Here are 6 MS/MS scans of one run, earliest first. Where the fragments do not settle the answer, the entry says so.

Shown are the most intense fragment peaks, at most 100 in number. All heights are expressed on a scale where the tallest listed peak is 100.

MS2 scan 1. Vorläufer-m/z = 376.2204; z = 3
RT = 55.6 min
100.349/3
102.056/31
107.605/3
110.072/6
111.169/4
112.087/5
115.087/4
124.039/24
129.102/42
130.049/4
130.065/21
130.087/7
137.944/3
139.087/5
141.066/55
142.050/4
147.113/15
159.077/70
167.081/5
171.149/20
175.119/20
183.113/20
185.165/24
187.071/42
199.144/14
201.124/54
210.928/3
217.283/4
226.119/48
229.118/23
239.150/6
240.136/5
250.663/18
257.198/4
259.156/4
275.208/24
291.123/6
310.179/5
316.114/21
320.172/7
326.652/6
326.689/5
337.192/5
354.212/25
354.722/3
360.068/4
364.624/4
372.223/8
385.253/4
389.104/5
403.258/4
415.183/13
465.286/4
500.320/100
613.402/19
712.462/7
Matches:
#1 GEEVVIPQKK: 99%
Mass error: -0.0 ppm
Peak labels: Imm-E 102.056; y1-H2O 129.102; y1-NH3 130.087; y1 147.113; a2 159.077; b2 187.071; y4++ 250.663; y2-H2O 257.198; y2 275.208; b3 316.114; internal PQK 354.212; y3-H2O 385.253; b4 415.183; y4 500.320; y5 613.402; y6 712.462

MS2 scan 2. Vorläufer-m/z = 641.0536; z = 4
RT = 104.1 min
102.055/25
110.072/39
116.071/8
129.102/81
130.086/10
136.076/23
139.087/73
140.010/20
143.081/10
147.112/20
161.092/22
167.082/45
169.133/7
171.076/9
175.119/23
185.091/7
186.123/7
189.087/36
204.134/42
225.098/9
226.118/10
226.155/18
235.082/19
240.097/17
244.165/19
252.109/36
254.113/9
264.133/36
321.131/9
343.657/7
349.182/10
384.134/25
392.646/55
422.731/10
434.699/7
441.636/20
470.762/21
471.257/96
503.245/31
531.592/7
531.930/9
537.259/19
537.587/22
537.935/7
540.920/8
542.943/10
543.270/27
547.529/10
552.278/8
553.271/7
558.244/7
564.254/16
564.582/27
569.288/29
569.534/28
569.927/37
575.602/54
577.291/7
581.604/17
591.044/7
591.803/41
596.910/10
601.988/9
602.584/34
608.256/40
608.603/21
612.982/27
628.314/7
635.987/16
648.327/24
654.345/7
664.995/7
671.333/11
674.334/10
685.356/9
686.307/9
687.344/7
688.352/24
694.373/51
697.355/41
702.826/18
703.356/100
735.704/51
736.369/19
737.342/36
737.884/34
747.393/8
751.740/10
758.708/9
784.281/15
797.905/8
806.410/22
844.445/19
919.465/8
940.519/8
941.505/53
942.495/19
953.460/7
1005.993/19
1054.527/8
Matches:
#1 TSS(+79.97)PPSSPQHSPALRDFGKPSDGK with an M+1 precursor: 75%
#2 TSSPPSS(+79.97)PQHSPALRDFGKPSDGK with an M+1 precursor: 15%
Peak labels, taking the likeliest candidate: Imm-H 110.072; y1-H2O 129.102; y1-NH3 130.086; y1 147.112; a2 161.092; b2-H2O 171.076; y2-H2O 186.123; b2 189.087; y2 204.134; y5 503.245; b15+++ 537.587; y17+++ 612.982; y7-NH3 671.333; y13-H2O++ 685.356; y7 688.352; y13++ 694.373; y20+++ 703.356; y21+++ 735.704; y14++ 737.884; y15-NH3++ 797.905; y15++ 806.410; y19++ 1005.993; y20++ 1054.527

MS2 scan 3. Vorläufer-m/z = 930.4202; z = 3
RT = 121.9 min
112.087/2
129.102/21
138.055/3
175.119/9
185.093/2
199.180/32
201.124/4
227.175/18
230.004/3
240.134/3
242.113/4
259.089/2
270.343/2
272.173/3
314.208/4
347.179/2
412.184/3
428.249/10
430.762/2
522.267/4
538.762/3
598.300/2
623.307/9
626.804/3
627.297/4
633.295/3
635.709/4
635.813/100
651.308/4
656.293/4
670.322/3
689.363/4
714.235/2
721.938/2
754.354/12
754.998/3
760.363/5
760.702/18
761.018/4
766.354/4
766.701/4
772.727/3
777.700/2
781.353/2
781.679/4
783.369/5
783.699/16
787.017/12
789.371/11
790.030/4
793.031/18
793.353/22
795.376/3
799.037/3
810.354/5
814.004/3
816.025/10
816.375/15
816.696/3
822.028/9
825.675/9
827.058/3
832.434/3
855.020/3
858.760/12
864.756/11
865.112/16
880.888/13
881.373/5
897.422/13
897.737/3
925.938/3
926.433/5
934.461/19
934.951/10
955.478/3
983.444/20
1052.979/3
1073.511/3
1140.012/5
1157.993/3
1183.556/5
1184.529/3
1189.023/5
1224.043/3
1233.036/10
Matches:
#1 IISPGSST(+79.97)PSSTRS(+79.97)PPPGRDESYPR with an M+1 precursor: 55%
#2 IISPGS(+79.97)STPSSTRS(+79.97)PPPGRDESYPR with an M+1 precursor: 20%
#3 IISPGSS(+79.97)TPSSTRS(+79.97)PPPGRDESYPR with an M+1 precursor: 10%
#4 none of these: 15%
Peak labels, taking the likeliest candidate: Imm-R-NH3 112.087; y1 175.119; a2 199.180; b2 227.175; internal SPG 242.113; y2 272.173; b3 314.208; y4 522.267; y9++ 538.762; y11-H2O++ 626.804; y11-NH3++ 627.297; y5-H2O 633.295; y11++ 635.813; y5 651.308; y12-H3PO4++ 670.322; prec-H3PO4+++ 897.422; y17-H3PO4++ 934.461; y17++ 983.444; y22-H3PO4++ 1189.023

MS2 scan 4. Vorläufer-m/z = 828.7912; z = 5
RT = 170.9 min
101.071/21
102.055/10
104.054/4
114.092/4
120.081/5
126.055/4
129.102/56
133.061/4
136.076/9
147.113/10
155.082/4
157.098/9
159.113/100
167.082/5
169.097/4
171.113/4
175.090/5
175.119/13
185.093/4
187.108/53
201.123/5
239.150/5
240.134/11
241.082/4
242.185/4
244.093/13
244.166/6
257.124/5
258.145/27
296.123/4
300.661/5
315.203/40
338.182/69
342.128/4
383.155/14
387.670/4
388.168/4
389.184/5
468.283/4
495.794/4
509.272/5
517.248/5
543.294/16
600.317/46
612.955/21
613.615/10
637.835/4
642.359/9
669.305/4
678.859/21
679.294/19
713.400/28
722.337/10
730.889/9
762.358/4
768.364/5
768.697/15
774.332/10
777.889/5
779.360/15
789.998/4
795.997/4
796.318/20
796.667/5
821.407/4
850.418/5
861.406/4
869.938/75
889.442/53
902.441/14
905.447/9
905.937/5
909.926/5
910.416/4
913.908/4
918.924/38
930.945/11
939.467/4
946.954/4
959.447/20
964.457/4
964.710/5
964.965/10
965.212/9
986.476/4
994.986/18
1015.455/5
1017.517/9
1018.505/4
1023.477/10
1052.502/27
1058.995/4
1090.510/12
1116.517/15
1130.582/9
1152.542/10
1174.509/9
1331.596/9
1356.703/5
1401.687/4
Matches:
#1 SVAMQQKPTAYVRPMDGQDQAPSES(+79.97)PELKPLPEDYR with an M+1 precursor: 90%
#2 SVAMQQKPTAYVRPMDGQDQAPS(+79.97)ESPELKPLPEDYR with an M+1 precursor: 5%
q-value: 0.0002
Peak labels, taking the likeliest candidate: Imm-Q 101.071; Imm-E 102.055; Imm-M 104.054; Imm-Y 136.076; internal PS-CO 157.098; a2 159.113; internal PS-H2O 167.082; b2-H2O 169.097; internal VA 171.113; y1 175.119; internal PS 185.093; b2 187.108; b3-H2O 240.134; internal LK 242.185; internal QD 244.093; internal QQ 257.124; b3 258.145; y2 338.182; internal PED 342.128; b4 389.184; internal PELK 468.283; y8++ 509.272; b5 517.248; y15+++ 612.955; y11++ 678.859; y5 679.294; b13++ 730.889; y12++ 762.358; b21+++ 768.364; b21+++ 13C 768.697; y13-H3PO4++ 777.889; y20+++ 779.360; y14-H3PO4++ 821.407; y14-H2O++ 861.406; y15-H3PO4++ 869.938; y7 889.442; b16++ 902.441; y16-H3PO4++ 905.447; y15-H2O++ 909.926; y15-NH3++ 910.416; y15++ 918.924; b17++ 930.945; b18-NH3++ 986.476; b18++ 994.986; y8 1017.517; b19++ 1052.502; y28+++ 1090.510; b20++ 1116.517; y23-NH3++ 1331.596; y11 1356.703

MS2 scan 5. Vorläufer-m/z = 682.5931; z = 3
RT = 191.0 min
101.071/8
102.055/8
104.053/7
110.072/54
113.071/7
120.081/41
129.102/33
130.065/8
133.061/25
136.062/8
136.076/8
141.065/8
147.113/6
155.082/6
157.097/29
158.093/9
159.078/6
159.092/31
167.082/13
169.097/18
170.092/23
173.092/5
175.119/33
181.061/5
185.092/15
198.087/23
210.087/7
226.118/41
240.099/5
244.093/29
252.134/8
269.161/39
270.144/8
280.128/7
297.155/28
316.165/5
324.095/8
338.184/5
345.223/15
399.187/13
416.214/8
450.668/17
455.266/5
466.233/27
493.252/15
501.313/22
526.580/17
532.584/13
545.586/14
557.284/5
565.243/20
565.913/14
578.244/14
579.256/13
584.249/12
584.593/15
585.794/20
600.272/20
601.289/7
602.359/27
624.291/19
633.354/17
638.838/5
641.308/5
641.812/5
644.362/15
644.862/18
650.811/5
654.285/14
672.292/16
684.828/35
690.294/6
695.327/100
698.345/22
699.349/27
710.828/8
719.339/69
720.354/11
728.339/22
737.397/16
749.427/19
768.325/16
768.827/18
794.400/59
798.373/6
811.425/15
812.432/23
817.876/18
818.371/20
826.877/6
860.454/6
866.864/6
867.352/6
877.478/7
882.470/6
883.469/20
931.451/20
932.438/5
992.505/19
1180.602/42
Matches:
#1 VGS(+79.97)ASS(+79.97)EGS(+79.97)IHVAMGNFR: 55%
#2 VGS(+79.97)AS(+79.97)SEGS(+79.97)IHVAMGNFR: 30%
#3 VGSAS(+79.97)S(+79.97)EGS(+79.97)IHVAMGNFR: 10%
Peak labels, taking the likeliest candidate: Imm-E 102.055; Imm-M 104.053; Imm-H 110.072; Imm-F 120.081; a2 129.102; b2 157.097; y1-NH3 158.093; y1 175.119; b3-H3PO4 226.118; b4-H3PO4 297.155; b3 324.095; y8++ 466.233; y4 493.252; y10-H3PO4++ 557.284; y11-H3PO4++ 585.794; y5 624.291; y12-H2O++ 690.294; y6 695.327; y7 794.400; y8 931.451

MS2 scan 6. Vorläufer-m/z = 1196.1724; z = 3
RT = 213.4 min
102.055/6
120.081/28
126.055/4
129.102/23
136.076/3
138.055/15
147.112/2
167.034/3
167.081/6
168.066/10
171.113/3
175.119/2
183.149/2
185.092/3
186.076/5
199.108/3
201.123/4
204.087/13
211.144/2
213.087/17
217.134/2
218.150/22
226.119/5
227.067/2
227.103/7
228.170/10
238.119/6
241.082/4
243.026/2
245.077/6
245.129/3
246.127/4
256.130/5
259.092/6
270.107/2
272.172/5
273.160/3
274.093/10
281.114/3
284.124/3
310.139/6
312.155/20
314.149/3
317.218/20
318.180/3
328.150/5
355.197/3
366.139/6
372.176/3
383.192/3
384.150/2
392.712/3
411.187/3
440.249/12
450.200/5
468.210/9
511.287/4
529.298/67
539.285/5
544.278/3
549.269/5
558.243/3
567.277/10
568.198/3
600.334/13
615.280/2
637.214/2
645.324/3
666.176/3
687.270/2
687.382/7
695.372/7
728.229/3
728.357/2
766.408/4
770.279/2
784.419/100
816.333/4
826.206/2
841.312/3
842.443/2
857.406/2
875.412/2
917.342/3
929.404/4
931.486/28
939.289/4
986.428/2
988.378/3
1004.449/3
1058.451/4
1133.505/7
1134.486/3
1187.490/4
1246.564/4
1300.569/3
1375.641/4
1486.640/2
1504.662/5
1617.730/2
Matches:
#1 IGFPETTEEELEEIAS(+79.97)ENS(+79.97)DC(+57.02)IFPSAPDVKA with an M+2 precursor: 95%
#2 IGFPETTEEELEEIAS(+79.97)EN(+0.98)S(+79.97)DC(+57.02)IFPSAPDVKA with an M+1 precursor: 5%
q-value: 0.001
Peak labels, taking the likeliest candidate: Imm-E 102.055; Imm-F 120.081; internal PS-H2O 167.081; b2 171.113; internal PS 185.092; internal PE-CO 199.108; y2-NH3 201.123; internal PD 213.087; internal FP-CO 217.134; y2 218.150; internal PE 227.103; internal VK 228.170; internal PSA-H2O 238.119; internal EE-H2O 241.082; internal FP 245.129; internal PSA 256.130; internal EE 259.092; internal APD 284.124; internal PET-H2O 310.139; internal PDV 312.155; y3 317.218; b3 318.180; internal PET 328.150; internal EEL 372.176; internal APDV 383.192; y8++ 392.712; internal PDVK 440.249; internal PSAPD 468.210; y5-H2O 511.287; y5 529.298; b5 544.278; internal PETTE 558.243; internal PSAPDV 567.277; y6 600.334; b6 645.324; b7-H2O 728.357; y8-H2O 766.408; y8 784.419; b8-H2O 857.406; b8 875.412; y9 931.486; b9 1004.449; b10 1133.505; b12 1375.641; y13 1486.640; b13 1504.662; b14 1617.730

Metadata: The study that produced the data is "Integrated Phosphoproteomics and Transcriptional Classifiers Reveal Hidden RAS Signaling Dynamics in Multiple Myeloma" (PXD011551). Taxonomy: Homo sapiens. Phosphoproteomics of human multiple myeloma cell lines to study RAS-related signaling. Here two lines, MM.1S and AMO-1, are profiled in three biological replicates each, label-free. Sample conditions: health: multiple myeloma; strain: AMO-1; extract: phosphopeptide enrichment (Fe3+-IMAC). Proteins were digested with trypsin. Precursors were fragmented using HCD; instrument: Q Exactive Plus.